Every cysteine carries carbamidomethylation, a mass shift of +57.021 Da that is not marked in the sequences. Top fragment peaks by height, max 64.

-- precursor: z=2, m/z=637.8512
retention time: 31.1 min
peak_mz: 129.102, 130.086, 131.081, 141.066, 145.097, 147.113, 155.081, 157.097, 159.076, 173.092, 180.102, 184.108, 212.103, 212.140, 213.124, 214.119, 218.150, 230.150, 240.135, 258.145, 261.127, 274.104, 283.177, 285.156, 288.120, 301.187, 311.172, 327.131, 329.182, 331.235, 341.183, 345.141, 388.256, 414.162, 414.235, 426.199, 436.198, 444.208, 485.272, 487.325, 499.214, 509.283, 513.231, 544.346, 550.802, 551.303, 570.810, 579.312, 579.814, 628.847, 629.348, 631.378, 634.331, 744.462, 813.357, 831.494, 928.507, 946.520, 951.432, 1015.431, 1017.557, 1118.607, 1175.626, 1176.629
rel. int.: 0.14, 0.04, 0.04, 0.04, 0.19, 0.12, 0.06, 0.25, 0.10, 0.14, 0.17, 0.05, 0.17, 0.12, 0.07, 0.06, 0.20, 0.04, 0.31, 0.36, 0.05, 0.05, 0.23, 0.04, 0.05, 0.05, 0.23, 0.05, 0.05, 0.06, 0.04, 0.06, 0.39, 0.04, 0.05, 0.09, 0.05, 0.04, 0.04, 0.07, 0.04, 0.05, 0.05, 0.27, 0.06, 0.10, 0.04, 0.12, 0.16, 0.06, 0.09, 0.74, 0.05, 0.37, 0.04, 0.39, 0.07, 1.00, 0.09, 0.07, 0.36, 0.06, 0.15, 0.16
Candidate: VGTAN(deam)SISGVGLAK
Probability correct: 99%
PTMs: deamidation on N5 | Chemical formula: C54H95N15O20 | Calculated mass: 1273.6878 Da | Precursor error: +0.1 ppm | Explained intensity: 81% | Backbone bonds with an ion: 13 of 13 | Order taken from the database: none
Marked peaks: 129.102: a2, 130.086: y1-17, 131.081: internal GT-28, 141.066: internal GT-18, 145.097: internal TA-28, 147.113: y1, 155.081: internal TA-18, 157.097: b2, 159.076: internal GT, 173.092: internal TA, 214.119: internal GVG, 218.150: y2, 230.150: a3, 240.135: b3-18, 258.145: b3, 274.104: internal AN(deam)S, 288.120: internal TAN(deam), 301.187: a4, 311.172: b4-18, 329.182: b4, 331.235: y3, 345.141: internal GTAN(deam), 388.256: y4, 426.199: b5-18, 444.208: b5, 487.325: y5, 509.283: y11^2, 513.231: b6-18, 544.346: y6, 550.802: y12-18^2, 579.312: y13-18^2, 579.814: y13-18^2 isotope, 628.847: prec-18^2, 631.378: y7, 744.462: y8, 831.494: y9, 928.507: y10-18, 946.520: y10, 1017.557: y11, 1118.607: y12, 1175.626: y13, 1176.629: y13 isotope

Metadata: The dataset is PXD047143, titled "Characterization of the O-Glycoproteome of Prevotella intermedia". Source organism: Prevotella intermedia ATCC 25611 = DSM 20706. Experimental condition: strain: ATCC 25611. Enzyme: trypsin. MS/MS acquired on Orbitrap Fusion Lumos.